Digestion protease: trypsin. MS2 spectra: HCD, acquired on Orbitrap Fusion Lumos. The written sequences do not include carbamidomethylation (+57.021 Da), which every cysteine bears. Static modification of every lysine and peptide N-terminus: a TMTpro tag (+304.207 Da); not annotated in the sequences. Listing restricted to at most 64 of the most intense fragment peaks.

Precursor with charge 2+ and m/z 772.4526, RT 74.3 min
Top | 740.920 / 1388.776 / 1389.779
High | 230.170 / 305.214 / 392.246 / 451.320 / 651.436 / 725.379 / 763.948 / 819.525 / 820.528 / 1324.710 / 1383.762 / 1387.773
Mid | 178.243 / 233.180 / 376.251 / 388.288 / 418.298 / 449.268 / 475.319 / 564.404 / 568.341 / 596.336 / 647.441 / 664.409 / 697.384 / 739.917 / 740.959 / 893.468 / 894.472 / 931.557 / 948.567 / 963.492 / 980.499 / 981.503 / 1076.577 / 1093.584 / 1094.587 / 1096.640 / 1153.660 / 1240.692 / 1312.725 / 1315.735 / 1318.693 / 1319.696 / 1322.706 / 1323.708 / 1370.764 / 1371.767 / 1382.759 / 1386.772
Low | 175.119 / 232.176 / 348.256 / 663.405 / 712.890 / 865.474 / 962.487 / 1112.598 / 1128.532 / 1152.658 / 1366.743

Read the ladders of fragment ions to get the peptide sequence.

The precursor is at m/z 772.4526, its charge is 2+, and its neutral mass is 1542.891 Da.

y-ion ladder, read starting at the C-terminus, from H2O plus a proton (19.018):
y1 451.320: +432.302 = K(+304.21)
y2 564.404: +113.084 = L/I
y3 651.436: +87.032 = S
y5 819.525: +168.089 = perhaps A + P (order unknown)
y6 948.567: +129.042 = E
y8 1152.658: +204.091 = perhaps F + G (order unknown)
What remains between the final y ion and the whole peptide (MH+)? 391.24 = S with the terminal +304.21

b series, reading in from the N-terminus, initial value a proton (1.007):
b1 392.246: +391.239 = S with the terminal +304.21
b2 449.268: +57.022 = G
b3 596.336: +147.068 = F
b4 725.379: +129.043 = E
b6 893.468: +168.089 = perhaps A + P (order unknown)
b7 980.499: +87.031 = S
b8 1093.584: +113.085 = L/I
From the last b ion up to MH+ less water: 432.30 = K(+304.21)

Combined: SGFE{168.089}SLK. These steps give only the mass of each gap. Each L may be isoleucine.

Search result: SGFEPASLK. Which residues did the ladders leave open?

PA accounts for the 168.089 gap (calc. 168.090).
The whole peptide comes to 1542.890 Da, against 1542.891 measured.

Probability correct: 0.99
Ions assigned: y1 at 451.320, y2 at 564.404, y3 at 651.436, y5 at 819.525, y6 at 948.567, y8 at 1152.658, b1 at 392.246, b2 at 449.268, b3 at 596.336, b4 at 725.379, b6 at 893.468, b7 at 980.499, b8 at 1093.584, b7-H2O at 962.487, a3 at 568.341, a4 at 697.384, a6 at 865.474, intact tag at 305.214, y5 isotope at 820.528